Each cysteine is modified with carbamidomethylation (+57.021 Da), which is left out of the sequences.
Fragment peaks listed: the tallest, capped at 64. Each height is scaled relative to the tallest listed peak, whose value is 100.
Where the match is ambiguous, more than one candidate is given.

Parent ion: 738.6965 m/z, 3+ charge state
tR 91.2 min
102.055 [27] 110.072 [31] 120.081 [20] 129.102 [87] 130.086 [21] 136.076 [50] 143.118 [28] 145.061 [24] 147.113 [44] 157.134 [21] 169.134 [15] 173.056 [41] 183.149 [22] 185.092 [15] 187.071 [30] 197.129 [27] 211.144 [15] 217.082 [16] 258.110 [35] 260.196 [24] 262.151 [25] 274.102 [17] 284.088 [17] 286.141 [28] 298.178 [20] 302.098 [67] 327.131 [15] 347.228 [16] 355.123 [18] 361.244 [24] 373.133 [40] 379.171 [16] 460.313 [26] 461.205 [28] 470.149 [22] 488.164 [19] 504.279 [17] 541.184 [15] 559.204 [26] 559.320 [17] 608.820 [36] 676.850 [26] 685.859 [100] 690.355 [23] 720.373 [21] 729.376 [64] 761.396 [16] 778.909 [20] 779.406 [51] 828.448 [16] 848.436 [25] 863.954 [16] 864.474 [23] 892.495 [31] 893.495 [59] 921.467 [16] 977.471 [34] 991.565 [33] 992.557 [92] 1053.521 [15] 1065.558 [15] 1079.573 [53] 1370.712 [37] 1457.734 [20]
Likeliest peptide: N[Deamidated]GEADAVVSPGHSGATMSLATLK (prob. 0.98)
Modified residues: deamidation on N1
Explained intensity: 64%
Source protein: Phosphate acyltransferase (plsX, A0AAI8QHS0)
Annotated peaks: {"147.113": "y1", "260.196": "y2", "361.244": "y3", "864.474": "y8", "992.557": "y10", "1079.573": "y11", "608.820": "y12++", "1370.712": "y14", "685.859": "y14++", "1457.734": "y15", "729.376": "y15++", "778.909": "y16++", "828.448": "y17++", "863.954": "y18++", "921.467": "y19++", "173.056": "b2", "302.098": "b3", "373.133": "b4", "488.164": "b5", "559.204": "b6", "129.102": "y1-H2O", "130.086": "y1-NH3", "676.850": "y14-H2O++", "720.373": "y15-H2O++", "284.088": "b3-H2O", "355.123": "b4-H2O", "470.149": "b5-H2O", "541.184": "b6-H2O", "145.061": "a2", "274.102": "a3", "185.092": "internal-SP", "187.071": "internal-GE", "258.110": "internal-GEA", "286.141": "internal-DAV", "379.171": "internal-SPGH", "102.055": "Imm-E", "110.072": "Imm-H"}

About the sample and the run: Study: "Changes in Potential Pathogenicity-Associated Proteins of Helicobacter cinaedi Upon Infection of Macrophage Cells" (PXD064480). Species sampled: Helicobacter cinaedi CCUG 18818 = ATCC BAA-847. Recorded for this sample: strain: ATCC BAA-847. Digestion protease: trypsin. The mass spectrometer was Q Exactive HF.